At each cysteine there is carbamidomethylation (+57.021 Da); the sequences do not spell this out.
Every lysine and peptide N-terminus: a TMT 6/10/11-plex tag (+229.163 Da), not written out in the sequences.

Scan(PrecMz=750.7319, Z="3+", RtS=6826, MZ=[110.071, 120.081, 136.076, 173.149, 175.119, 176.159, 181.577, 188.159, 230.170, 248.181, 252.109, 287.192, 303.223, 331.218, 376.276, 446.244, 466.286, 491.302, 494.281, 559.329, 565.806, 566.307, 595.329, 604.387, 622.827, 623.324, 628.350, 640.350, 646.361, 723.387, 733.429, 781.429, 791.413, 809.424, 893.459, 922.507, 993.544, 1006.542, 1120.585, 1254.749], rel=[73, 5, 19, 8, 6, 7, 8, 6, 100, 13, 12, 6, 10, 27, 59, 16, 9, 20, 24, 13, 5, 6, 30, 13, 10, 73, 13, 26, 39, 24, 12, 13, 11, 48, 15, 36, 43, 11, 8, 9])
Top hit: SELSYLAHNLCEIDK
Conf.: very high
Molecular formula: C93[13C]8H162N22[15N]2O31S
Calculated monoisotopic mass: 2249.1768 Da
Bonds covered: 13 of 14
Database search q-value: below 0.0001
From protein: Cell division cycle protein 23 homolog (Cdc23, Q8BGZ4)
Protein's organism: Mus musculus
Labelled peaks: intact tag = 230.17, Imm-H = 110.07, y1 = 376.28, b5 = 809.42, b7 = 993.54, b4 = 646.36, b6 = 922.51, y2 = 491.30, Imm-Y = 136.08, b2 = 446.24, y5 = 893.46, y3 = 604.39, b3 = 559.33, a5 = 781.43, b4-H2O = 628.35, y4 = 733.43, int. HN = 252.11, b5-H2O = 791.41, y6 = 1006.54, b9 2+ = 622.83, y7 = 1120.59, b8 2+ M+1 = 566.31, b8 2+ = 565.81

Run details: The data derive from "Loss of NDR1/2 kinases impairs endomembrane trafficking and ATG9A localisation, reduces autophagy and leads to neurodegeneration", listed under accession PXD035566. The analysed material came from Mus musculus. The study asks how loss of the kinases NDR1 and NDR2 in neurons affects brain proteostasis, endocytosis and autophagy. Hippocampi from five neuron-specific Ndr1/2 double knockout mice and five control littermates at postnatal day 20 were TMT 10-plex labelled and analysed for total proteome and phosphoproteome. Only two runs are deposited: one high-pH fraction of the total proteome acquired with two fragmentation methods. Sample conditions: strain: C57BL/6J background; material: hippocampus; time: postnatal day 20; extract: total proteome (phospho-enrichment flow-through), high-pH reversed-phase fraction; tmt mix: 5 control and 5 Ndr1/2 double knockout hippocampi; fraction: high-pH fraction 4. Digestion protease: trypsin. Peptides were fragmented with HCD and the spectra were recorded on Orbitrap Eclipse.